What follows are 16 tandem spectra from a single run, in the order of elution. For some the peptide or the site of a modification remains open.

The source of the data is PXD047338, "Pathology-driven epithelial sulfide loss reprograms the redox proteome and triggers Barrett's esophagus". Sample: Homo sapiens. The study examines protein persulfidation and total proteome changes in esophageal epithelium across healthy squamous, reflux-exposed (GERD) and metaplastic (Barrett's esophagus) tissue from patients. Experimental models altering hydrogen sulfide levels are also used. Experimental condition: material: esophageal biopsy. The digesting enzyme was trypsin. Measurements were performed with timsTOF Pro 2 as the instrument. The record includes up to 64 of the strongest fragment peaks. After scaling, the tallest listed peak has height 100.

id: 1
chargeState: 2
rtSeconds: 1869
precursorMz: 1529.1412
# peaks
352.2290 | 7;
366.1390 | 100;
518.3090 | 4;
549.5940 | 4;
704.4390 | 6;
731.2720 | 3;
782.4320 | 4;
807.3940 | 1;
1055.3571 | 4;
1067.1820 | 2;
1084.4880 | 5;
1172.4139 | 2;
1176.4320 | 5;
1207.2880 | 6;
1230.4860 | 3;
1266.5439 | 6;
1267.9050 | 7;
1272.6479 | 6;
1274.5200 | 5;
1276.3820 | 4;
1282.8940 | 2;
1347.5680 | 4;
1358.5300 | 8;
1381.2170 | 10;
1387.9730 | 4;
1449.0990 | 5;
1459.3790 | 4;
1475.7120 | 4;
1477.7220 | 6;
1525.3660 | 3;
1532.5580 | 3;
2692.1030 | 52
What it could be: unidentified
Neutral mass: 3056.268 Da

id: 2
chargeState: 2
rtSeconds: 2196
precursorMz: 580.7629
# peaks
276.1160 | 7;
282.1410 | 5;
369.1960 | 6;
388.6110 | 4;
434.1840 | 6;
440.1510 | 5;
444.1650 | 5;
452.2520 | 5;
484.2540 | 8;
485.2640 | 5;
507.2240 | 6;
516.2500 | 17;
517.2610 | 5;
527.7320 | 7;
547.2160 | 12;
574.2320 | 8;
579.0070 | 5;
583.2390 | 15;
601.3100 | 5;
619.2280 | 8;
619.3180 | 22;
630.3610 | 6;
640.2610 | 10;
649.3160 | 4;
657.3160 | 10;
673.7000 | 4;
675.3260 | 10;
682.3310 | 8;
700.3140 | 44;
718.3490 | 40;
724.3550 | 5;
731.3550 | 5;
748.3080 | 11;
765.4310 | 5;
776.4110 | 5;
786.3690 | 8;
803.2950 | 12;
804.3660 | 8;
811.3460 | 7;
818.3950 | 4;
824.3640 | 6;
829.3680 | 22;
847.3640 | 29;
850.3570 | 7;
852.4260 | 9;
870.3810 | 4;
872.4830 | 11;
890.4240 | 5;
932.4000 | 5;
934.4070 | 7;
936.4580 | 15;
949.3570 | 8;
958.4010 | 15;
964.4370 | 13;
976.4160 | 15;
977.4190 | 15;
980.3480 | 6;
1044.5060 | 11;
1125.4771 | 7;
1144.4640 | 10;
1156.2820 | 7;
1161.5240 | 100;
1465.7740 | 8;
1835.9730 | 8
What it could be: unidentified
Neutral mass: 1159.511 Da

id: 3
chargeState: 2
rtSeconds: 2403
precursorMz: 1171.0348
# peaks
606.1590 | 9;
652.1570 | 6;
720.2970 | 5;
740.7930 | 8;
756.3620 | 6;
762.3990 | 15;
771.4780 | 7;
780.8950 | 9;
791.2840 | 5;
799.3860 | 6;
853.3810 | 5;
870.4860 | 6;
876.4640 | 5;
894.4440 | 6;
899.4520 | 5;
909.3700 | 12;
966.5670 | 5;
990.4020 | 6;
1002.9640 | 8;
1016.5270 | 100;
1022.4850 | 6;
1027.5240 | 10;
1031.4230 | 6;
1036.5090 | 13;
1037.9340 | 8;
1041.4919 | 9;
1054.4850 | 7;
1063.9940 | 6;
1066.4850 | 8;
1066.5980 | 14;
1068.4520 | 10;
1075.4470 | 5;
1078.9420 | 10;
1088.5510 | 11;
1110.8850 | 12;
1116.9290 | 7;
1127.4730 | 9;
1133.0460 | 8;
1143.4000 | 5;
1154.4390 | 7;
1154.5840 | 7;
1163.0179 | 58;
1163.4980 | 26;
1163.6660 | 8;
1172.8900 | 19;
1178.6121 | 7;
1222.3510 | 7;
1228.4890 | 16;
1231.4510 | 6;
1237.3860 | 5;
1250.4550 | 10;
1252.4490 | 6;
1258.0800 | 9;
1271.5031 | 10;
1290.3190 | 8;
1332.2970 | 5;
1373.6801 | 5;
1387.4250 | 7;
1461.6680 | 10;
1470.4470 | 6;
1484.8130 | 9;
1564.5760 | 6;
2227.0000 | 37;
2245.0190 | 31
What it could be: no peptide assigned
Neutral mass: 2340.055 Da

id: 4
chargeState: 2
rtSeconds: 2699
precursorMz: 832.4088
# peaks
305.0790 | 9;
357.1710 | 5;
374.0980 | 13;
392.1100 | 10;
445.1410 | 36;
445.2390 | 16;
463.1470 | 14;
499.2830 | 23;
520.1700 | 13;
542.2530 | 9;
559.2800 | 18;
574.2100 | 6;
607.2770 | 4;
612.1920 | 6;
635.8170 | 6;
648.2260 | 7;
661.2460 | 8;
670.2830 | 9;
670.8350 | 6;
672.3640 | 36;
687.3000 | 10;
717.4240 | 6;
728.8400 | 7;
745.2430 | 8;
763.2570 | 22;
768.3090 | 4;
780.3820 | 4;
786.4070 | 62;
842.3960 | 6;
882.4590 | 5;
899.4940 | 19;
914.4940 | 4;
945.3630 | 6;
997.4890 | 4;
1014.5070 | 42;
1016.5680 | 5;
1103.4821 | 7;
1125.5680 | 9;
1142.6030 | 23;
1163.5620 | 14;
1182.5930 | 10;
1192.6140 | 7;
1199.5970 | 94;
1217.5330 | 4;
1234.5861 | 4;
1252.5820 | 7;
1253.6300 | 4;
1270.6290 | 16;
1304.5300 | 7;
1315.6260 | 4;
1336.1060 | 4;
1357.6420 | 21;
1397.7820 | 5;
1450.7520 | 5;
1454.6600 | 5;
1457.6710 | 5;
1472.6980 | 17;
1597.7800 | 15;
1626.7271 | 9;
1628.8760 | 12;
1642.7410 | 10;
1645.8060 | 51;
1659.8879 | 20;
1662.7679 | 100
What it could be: unassigned
Neutral mass: 1662.803 Da

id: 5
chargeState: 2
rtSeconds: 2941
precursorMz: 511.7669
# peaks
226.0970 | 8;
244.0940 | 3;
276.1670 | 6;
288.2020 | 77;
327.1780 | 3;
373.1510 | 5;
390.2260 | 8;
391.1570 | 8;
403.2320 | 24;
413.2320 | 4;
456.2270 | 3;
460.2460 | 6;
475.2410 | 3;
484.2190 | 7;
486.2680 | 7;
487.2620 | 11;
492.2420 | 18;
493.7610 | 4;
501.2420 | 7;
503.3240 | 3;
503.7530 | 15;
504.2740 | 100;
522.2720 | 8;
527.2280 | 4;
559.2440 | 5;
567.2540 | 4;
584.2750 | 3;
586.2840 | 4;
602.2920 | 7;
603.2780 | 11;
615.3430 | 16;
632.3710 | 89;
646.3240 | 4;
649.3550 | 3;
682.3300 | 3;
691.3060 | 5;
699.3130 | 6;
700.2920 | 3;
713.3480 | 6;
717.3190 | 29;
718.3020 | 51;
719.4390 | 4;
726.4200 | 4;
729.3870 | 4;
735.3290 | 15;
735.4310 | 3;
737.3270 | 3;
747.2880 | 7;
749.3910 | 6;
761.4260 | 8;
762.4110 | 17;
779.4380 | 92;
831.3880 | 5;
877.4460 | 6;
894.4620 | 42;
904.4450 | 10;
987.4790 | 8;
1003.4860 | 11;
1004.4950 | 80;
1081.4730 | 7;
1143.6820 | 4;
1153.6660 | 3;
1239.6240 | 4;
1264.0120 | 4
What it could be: none found
Neutral mass: 1021.519 Da

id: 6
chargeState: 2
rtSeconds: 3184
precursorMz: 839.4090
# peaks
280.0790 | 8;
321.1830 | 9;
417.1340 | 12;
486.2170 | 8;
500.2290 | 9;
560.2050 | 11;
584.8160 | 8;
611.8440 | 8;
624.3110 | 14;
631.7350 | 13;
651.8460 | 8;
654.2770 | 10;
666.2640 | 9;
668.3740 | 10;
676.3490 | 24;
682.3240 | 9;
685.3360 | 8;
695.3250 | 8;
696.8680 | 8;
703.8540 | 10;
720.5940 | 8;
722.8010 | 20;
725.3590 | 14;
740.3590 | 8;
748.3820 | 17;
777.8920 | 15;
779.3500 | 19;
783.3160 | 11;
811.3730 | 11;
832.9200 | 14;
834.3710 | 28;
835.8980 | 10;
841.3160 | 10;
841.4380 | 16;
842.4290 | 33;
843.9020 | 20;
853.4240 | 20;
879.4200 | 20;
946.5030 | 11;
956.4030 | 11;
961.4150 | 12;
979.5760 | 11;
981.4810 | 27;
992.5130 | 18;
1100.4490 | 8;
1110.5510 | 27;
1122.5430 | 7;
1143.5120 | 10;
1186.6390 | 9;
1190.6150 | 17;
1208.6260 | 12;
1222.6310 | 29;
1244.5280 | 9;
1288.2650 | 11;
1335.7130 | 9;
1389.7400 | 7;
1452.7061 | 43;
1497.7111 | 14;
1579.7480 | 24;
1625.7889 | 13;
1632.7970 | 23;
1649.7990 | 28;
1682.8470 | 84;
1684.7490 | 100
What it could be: unknown
Neutral mass: 1676.803 Da

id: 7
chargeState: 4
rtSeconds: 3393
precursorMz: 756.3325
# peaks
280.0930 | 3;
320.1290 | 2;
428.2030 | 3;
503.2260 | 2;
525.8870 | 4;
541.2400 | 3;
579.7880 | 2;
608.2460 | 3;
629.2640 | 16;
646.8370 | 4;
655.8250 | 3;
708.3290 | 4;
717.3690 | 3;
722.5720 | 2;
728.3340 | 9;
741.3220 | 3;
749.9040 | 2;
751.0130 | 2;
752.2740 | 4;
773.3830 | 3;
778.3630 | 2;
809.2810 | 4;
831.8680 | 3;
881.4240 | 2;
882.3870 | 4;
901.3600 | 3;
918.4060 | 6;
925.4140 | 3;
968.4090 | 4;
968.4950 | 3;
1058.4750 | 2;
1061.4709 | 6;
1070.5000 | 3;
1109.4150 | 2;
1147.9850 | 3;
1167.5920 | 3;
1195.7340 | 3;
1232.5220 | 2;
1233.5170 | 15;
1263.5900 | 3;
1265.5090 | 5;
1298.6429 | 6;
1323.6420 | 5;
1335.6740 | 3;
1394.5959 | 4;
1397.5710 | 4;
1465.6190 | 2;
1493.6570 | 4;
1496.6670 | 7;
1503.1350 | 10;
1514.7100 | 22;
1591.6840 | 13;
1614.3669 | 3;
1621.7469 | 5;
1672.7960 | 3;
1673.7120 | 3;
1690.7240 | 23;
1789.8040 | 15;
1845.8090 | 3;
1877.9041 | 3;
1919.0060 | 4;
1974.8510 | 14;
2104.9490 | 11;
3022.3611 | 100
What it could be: unknown
Neutral mass: 3021.301 Da

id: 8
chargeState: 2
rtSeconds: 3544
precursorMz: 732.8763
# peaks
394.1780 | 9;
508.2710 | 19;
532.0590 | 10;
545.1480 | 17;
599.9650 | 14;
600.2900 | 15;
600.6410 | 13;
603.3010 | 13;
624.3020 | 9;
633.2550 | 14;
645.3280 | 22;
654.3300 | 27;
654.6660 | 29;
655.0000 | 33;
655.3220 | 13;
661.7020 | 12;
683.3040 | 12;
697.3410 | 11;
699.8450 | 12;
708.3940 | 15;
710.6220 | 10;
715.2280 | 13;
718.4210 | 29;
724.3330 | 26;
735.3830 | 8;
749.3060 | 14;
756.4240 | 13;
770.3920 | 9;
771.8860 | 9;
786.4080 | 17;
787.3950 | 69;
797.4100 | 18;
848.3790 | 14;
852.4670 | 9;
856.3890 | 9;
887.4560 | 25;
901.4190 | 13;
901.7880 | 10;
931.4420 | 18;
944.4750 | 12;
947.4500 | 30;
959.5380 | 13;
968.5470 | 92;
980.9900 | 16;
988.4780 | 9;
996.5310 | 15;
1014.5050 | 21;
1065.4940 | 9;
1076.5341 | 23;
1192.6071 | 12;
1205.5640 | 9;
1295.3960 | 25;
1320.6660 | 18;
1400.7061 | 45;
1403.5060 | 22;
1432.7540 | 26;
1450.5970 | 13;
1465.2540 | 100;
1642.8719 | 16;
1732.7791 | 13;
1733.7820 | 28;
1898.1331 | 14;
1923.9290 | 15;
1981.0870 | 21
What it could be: unidentified
Neutral mass: 1463.738 Da

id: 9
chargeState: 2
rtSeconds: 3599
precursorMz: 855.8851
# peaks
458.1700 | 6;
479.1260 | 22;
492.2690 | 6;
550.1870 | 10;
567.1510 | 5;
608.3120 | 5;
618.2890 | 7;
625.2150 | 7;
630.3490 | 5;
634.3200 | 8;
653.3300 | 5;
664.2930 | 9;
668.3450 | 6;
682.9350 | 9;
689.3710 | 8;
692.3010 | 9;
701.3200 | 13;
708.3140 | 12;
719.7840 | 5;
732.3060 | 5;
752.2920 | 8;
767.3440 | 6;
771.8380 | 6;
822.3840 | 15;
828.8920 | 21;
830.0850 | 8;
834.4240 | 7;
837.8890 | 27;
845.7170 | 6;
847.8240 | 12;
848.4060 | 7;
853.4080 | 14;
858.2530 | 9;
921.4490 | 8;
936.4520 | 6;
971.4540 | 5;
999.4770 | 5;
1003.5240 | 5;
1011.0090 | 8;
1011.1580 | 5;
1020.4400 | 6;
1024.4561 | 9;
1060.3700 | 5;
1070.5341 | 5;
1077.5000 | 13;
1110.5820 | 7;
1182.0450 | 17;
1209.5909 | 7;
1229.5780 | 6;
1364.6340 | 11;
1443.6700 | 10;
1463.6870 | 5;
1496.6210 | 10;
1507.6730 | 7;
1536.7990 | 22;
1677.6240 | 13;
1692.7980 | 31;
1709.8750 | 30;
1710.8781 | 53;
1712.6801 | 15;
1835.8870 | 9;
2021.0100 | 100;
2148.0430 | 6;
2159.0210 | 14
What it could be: no peptide assigned
Neutral mass: 1709.756 Da

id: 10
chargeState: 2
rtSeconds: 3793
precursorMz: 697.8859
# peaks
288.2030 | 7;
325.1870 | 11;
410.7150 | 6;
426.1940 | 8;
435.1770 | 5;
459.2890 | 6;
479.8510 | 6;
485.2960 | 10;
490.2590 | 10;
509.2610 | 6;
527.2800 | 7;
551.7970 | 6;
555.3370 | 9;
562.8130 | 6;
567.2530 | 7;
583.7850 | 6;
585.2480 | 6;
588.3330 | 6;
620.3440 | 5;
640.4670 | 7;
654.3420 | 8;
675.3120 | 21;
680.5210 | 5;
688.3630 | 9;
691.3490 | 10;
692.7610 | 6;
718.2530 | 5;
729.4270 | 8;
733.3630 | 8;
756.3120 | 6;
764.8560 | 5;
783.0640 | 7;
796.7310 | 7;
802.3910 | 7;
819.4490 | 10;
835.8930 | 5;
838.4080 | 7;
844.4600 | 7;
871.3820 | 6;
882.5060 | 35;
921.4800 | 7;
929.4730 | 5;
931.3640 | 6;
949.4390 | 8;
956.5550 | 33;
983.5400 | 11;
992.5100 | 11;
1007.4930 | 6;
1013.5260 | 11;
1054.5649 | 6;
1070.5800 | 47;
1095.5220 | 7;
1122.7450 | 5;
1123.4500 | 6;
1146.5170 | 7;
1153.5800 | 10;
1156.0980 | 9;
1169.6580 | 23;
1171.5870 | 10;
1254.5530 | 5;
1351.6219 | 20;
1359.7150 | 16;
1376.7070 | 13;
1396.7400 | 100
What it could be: none found
Neutral mass: 1393.757 Da

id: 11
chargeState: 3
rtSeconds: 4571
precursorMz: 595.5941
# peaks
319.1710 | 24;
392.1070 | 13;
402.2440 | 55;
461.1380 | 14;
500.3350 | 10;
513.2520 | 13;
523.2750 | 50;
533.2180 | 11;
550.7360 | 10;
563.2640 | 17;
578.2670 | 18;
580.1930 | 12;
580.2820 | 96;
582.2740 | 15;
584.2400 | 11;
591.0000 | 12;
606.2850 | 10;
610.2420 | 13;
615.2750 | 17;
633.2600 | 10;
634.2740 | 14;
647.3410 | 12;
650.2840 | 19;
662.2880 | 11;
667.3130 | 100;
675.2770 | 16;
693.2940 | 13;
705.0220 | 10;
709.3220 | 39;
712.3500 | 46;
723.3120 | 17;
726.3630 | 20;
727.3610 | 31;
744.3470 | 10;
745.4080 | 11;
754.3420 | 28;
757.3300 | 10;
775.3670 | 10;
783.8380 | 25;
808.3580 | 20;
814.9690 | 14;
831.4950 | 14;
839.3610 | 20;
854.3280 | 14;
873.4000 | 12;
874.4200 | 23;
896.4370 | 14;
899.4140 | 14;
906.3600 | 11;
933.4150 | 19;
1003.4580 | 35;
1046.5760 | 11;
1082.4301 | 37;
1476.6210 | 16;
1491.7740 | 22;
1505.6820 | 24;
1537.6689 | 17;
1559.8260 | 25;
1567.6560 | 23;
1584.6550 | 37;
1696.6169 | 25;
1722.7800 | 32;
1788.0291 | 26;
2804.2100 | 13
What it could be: unknown
Neutral mass: 1783.760 Da

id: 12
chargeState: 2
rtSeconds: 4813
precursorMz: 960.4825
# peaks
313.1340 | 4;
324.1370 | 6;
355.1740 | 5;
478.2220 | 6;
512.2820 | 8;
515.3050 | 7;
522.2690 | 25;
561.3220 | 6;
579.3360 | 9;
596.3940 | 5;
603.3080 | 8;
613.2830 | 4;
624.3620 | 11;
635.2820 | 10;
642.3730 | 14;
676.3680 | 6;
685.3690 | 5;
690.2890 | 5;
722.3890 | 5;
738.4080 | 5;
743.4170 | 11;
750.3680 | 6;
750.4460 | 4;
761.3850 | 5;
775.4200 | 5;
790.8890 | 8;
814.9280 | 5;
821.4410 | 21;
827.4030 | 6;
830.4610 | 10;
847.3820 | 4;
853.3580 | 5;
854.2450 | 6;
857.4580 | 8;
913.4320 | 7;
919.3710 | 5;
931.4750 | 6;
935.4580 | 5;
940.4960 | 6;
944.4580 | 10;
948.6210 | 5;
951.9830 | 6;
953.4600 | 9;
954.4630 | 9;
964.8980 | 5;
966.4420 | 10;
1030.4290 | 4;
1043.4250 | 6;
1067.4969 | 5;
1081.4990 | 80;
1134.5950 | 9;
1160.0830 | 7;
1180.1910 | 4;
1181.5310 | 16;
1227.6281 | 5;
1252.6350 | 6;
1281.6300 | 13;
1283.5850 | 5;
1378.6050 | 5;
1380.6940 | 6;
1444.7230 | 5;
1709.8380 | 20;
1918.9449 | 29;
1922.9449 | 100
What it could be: not identified
Neutral mass: 1918.950 Da

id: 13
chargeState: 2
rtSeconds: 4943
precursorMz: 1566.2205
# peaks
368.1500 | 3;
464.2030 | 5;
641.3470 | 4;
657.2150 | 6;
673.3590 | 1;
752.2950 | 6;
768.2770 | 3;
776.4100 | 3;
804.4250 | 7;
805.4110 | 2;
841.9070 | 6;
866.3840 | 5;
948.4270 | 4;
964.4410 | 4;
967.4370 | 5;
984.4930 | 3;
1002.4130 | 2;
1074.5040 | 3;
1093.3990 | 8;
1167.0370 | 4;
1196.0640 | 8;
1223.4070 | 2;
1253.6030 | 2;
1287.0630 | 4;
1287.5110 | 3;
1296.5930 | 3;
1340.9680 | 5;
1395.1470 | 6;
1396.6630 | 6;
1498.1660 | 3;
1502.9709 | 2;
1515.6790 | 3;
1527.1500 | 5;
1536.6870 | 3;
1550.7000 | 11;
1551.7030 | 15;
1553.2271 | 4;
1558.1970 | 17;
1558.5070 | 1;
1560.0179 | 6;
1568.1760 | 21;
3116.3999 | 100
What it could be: no peptide assigned
Neutral mass: 3130.426 Da

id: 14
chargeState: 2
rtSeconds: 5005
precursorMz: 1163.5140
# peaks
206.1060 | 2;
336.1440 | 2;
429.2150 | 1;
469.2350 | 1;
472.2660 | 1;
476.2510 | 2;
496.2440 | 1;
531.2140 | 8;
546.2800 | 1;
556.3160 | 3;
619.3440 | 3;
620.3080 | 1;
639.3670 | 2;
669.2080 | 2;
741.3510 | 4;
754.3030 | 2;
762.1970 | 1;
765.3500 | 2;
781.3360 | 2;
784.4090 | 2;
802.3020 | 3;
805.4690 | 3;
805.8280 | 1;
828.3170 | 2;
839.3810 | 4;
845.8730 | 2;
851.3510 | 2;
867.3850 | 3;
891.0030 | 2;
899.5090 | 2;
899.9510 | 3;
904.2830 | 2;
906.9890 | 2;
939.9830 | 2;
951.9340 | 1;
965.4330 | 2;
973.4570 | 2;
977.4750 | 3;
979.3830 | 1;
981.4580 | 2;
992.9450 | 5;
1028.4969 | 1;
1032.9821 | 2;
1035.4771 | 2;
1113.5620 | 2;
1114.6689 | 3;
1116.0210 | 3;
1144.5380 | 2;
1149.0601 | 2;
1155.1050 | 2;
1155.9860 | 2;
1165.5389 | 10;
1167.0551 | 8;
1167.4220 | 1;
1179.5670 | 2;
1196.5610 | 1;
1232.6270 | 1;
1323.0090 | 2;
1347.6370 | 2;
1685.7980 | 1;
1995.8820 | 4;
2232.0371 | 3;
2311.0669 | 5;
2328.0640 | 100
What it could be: unknown
Neutral mass: 2325.013 Da

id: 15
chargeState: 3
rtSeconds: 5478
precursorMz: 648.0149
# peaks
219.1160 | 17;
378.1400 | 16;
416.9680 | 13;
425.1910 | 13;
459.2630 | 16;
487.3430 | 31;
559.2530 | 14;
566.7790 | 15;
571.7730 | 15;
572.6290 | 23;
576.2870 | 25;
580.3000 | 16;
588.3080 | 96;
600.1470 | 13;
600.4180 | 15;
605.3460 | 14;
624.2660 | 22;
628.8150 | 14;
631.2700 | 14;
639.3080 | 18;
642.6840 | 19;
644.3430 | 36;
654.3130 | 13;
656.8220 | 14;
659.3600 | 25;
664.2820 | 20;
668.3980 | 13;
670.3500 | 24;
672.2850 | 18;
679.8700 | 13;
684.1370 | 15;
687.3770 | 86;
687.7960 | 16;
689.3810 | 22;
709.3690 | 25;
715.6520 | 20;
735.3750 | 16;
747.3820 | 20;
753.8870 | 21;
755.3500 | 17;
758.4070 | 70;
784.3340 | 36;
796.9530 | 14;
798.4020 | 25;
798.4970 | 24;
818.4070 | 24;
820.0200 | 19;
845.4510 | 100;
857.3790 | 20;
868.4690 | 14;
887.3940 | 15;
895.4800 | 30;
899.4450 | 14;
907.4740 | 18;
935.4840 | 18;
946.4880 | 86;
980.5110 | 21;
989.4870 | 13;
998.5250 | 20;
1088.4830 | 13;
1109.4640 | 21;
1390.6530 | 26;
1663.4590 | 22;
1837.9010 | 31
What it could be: unknown
Neutral mass: 1941.023 Da

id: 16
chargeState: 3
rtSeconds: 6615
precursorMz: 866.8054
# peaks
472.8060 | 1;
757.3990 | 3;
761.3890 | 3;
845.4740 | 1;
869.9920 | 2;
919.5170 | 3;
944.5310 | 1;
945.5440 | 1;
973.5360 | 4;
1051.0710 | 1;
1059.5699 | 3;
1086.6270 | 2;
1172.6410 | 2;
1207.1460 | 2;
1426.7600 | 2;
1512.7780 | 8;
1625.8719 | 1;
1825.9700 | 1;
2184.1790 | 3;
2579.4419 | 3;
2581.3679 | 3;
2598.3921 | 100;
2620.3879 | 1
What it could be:
#1 GKDLSM(+15.99)IVLLPNEIDGLQKLEEK	0.90
Mass error: -1.6 ppm
Matched intensity: 91%
Neutral mass: 2597.394 Da
Ions assigned: {"944.5310": "y8", "1059.5699": "y9", "1172.6410": "y10", "1512.7780": "y13", "1625.8719": "y14", "869.9920": "y15++", "919.5170": "y16++", "1207.1460": "y21++", "761.3890": "b7", "973.5360": "b9", "1086.6270": "b10", "1426.7600": "b13", "757.3990": "y6-NH3", "945.5440": "a9", "845.4740": "p-CH4SO+++", "2598.3921": "p"}